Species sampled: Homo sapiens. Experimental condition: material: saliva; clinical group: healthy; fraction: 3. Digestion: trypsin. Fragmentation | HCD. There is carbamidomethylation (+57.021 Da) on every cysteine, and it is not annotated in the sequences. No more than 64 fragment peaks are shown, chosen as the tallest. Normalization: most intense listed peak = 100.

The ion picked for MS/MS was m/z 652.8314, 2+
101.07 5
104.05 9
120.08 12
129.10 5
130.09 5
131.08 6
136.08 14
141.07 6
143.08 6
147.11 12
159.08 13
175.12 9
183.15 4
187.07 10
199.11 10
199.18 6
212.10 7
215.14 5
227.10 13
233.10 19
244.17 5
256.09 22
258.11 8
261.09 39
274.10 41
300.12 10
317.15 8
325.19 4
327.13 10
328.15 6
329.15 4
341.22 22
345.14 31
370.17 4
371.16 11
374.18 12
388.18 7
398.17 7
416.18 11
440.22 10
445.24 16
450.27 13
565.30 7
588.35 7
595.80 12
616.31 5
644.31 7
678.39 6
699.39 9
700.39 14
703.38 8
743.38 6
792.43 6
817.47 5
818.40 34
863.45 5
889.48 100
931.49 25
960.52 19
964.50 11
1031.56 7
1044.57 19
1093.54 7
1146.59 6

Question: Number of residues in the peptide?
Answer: A total of 13 residues.

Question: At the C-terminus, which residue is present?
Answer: Lysine [K].

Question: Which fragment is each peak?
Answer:
120.08 → imm F
129.10 → y_1-H2O
130.09 → y_1-NH3
131.08 → a_2
141.07 → b_2-H2O
143.08 → int(AA)
147.11 → y_1
159.08 → b_2
187.07 → int(DA)
212.10 → int(PN)
256.09 → b_3-H2O
258.11 → int(DAA)
274.10 → b_3
317.15 → a_4
325.19 → int(PNL)
327.13 → b_4-H2O
345.14 → b_4
388.18 → a_5
398.17 → b_5-H2O
416.18 → b_5
440.22 → int(PNLD)
445.24 → y_8^2+
450.27 → y_4
565.30 → y_5
644.31 → int(PNLDGF)
678.39 → y_6
792.43 → y_7
889.48 → y_8
960.52 → y_9
1031.56 → y_10
1146.59 → y_11

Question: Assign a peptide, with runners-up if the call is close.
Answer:
1. ASDAAPNLDGFVK - confident

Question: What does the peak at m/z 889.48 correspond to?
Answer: m/z 889.48 is assigned as y_8, that is, the last 8 residues (PNLDGFVK), charge 1+.

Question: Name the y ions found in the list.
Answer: y1, y4, y5, y6, y7, y8, y9, y10 and y11.

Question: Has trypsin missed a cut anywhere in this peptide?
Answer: No missed cleavages.